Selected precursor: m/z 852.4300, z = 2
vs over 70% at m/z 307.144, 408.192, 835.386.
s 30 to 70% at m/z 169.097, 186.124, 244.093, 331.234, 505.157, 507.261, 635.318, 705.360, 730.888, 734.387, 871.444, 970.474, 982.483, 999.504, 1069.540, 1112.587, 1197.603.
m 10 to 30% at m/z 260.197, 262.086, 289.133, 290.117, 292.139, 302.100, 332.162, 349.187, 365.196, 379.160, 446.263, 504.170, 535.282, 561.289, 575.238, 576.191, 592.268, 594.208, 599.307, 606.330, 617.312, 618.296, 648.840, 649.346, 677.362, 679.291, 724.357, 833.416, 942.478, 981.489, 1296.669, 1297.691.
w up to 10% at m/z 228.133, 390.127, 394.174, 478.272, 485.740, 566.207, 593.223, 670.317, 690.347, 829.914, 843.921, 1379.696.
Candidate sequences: {"AGDYK(cam)IQHVQVTC(cam)K": "likely"}
Neutral mass: 1702.845 Da
Annotation: 228.133 int. VQ | 244.093 b3 | 262.086 int. TC(cam) | 289.133 y2-18 | 290.117 y2-17 | 307.144 y2 | 349.187 int. YK(cam) | 365.196 int. QHV | 408.192 y3 | 485.740 b8^2 | 507.261 y4 | 592.268 b5 | 599.307 b10^2 | 617.312 y5-18 | 618.296 y5-17 | 635.318 y5 | 648.840 b11^2 | 649.346 b11^2 M+1 | 677.362 a6 | 705.360 b6 | 730.888 y11^2 | 734.387 y6 | 833.416 b7 | 843.921 parent-17^2 | 871.444 y7 | 942.478 a8 | 970.474 b8 | 981.489 y8-18 | 982.483 y8-17 | 999.504 y8 | 1069.540 b9 | 1112.587 y9 | 1197.603 b10 | 1296.669 b11 | 1379.696 b12-18

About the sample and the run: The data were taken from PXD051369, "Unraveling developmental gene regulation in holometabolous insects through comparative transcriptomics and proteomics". Derived from Bombyx mori. Sample details: material: whole animal; time: egg, freshly laid (white); stage: egg. The peptides come from proteins digested with trypsin. MS instrument: Orbitrap Exploris 480 | fragmentation: HCD.